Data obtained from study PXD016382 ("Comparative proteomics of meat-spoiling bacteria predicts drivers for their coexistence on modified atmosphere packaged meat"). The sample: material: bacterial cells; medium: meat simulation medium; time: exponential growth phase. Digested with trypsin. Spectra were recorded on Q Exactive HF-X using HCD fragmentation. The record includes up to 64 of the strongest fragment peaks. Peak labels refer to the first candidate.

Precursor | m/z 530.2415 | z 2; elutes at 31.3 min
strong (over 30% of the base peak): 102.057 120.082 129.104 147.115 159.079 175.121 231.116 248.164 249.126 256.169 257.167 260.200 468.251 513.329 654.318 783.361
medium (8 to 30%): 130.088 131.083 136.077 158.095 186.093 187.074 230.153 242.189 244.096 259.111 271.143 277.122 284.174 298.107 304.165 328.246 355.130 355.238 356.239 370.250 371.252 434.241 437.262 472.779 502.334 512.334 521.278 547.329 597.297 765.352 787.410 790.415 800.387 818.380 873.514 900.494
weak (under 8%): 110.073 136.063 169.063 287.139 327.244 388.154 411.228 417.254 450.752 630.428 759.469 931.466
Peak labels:
102.057 → a1
120.082 → imm F
129.104 → y1-H2O
130.088 → y1-NH3
136.077 → imm Y
147.115 → y1
230.153 → y2-H2O
244.096 → int(GEG)
248.164 → y2
249.126 → a2
259.111 → b2-H2O
277.122 → b2
388.154 → b3-H2O
411.228 → y3
468.251 → y4
597.297 → y5
654.318 → y6
765.352 → y7-H2O
783.361 → y7
Peptide matches:
1) EFEGEGYTK, probability 0.99
Molecular formula: C47H66N10O18
Explained intensity: 42%
Bonds covered: 7 of 8
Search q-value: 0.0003